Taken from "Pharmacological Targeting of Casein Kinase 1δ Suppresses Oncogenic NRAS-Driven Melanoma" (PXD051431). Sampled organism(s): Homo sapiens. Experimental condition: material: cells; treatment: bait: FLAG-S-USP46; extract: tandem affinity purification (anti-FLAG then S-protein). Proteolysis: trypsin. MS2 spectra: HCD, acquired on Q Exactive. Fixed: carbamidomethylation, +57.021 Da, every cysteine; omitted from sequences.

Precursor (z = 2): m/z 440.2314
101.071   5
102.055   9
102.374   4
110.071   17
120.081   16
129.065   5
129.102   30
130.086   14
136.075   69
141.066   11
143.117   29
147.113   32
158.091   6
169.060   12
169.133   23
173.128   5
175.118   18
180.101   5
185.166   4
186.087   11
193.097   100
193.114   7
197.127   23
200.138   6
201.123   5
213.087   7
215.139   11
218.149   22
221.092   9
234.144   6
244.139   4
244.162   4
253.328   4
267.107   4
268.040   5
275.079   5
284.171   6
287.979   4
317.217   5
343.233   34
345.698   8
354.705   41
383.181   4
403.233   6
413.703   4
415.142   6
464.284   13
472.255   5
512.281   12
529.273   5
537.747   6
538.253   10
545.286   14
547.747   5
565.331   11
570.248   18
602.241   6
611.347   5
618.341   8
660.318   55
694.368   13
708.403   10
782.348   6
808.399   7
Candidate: ANETFVAK
Estimated confidence: high
Mods: none
Precursor mass error: -1.7 ppm
Peptide ends: one end was not made by the enzyme
Order not fixed by the main ion series: A1-N2
Peak labels:
| m/z | ion |
|---|---|
| 147.113 | y(1) |
| 129.102 | y(1)-H2O |
| 218.149 | y(2) |
| 120.081 | immonium F |
| 130.086 | y(1)-NH3 |
| 694.368 | y(6) |
| 464.284 | y(4) |
| 169.060 | b(2)-NH3 |
| 186.087 | b(2) |
| 565.331 | y(5) |
| 102.055 | immonium E |
| 200.138 | y(2)-H2O |
| 158.091 | a(2) |
| 317.217 | y(3) |
| 201.123 | y(2)-NH3 |